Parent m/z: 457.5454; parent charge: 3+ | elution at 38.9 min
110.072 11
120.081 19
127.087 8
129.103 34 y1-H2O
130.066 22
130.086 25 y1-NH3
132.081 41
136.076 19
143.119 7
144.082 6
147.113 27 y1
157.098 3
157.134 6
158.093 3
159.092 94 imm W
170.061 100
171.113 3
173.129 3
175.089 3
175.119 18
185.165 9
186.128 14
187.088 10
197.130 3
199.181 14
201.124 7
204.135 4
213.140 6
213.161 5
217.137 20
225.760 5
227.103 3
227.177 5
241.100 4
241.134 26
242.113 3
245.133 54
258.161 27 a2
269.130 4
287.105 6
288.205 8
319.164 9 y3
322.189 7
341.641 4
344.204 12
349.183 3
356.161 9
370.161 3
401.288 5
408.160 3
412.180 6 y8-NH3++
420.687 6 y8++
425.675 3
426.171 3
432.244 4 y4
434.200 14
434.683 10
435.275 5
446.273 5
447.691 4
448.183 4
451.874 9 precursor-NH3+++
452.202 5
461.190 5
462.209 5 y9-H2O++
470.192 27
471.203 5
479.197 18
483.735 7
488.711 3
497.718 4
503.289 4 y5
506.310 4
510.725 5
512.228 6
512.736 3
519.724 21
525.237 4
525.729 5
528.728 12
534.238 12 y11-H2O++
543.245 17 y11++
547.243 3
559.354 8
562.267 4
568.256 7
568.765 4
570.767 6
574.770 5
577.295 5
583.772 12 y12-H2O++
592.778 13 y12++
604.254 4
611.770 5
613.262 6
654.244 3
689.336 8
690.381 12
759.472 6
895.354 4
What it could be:
* WVSGTGIEAIGDK + a calcium ion in place of two protons (+37.947 Da) (site open) (0.90)
Precursor neutral mass: 1369.614 Da

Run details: The proteins were cleaved with trypsin. For these spectra the fragmentation method was HCD.